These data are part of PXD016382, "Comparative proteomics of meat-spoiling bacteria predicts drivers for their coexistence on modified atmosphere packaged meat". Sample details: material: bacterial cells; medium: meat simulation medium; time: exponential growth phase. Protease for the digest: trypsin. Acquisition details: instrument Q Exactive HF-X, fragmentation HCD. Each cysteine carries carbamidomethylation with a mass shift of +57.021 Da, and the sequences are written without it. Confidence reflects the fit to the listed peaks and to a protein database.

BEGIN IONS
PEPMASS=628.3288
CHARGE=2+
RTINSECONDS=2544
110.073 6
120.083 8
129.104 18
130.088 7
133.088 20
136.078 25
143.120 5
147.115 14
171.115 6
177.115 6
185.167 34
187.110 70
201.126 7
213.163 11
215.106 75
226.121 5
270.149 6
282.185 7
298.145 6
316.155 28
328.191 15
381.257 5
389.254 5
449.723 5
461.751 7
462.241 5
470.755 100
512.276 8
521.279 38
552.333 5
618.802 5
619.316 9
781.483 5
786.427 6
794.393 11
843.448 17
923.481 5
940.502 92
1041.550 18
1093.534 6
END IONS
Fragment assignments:
  120.083 F immonium
  129.104 y1-H2O+
  130.088 y1-NH3+
  136.078 Y immonium
  147.115 y1+
  187.110 a2+
  201.126 int. VT
  215.106 b2+
  298.145 b3-H2O+
  316.155 b3+
  389.254 y3+
  461.751 y8-H2O++
  462.241 y8-NH3++
  470.755 y8++
  512.276 y9-H2O++
  521.279 y9++
  619.316 p-H2O++
  786.427 y6+
  843.448 y7+
  923.481 y8-NH3+
  940.502 y8+
  1041.550 y9+
Candidates, best first:
1) DVTPGSFYNKK [very strong]
Modified residues: none
Calculated monoisotopic mass: 1254.6245 Da
Matched intensity: 78%
Cleavages seen: 6 of 10
Species: Brochothrix thermosphacta
Observed mass: 1254.643 Da
Peptide ends: one end was not made by the enzyme
Order taken from the database: D1-V2, S6-Y8, N9-K10